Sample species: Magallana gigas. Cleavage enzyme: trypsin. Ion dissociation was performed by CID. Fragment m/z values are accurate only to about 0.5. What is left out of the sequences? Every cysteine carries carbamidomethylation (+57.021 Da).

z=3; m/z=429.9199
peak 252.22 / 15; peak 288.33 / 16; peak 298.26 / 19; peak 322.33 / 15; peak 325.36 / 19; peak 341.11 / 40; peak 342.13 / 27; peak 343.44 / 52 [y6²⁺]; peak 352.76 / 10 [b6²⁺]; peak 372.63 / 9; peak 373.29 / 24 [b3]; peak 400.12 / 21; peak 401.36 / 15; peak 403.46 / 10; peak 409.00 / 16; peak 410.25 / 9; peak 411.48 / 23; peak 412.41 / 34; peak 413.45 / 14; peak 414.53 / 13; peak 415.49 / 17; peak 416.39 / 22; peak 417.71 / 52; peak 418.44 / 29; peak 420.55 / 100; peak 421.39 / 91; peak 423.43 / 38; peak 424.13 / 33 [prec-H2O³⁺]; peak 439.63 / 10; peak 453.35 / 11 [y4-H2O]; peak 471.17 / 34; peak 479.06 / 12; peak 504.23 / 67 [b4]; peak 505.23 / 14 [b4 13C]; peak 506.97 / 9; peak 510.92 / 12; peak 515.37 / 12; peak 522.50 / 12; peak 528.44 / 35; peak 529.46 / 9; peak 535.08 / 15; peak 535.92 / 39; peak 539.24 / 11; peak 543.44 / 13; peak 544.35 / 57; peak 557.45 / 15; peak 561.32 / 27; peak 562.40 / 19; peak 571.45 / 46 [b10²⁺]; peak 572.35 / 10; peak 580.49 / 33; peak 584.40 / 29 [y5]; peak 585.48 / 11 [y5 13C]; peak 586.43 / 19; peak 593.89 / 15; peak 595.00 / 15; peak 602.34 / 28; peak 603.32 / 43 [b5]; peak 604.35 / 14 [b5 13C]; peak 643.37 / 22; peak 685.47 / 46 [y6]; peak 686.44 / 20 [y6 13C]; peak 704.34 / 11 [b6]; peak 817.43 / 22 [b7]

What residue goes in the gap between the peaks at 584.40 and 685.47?
It works out to 101.07, which fits threonine (T) (residue mass 101.05).

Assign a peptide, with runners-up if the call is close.
RSEMVTIKPVK (confidence 0.99)

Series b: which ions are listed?
b3, b4, b5, b6, b7 and b10.

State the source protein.
sulfite oxidase (CGI_10026671, K1RFW1), residues 248 to 258 (shared; other genes: 4).

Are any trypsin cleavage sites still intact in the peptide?
The missed-cleavage count is 1, with no cut after R1.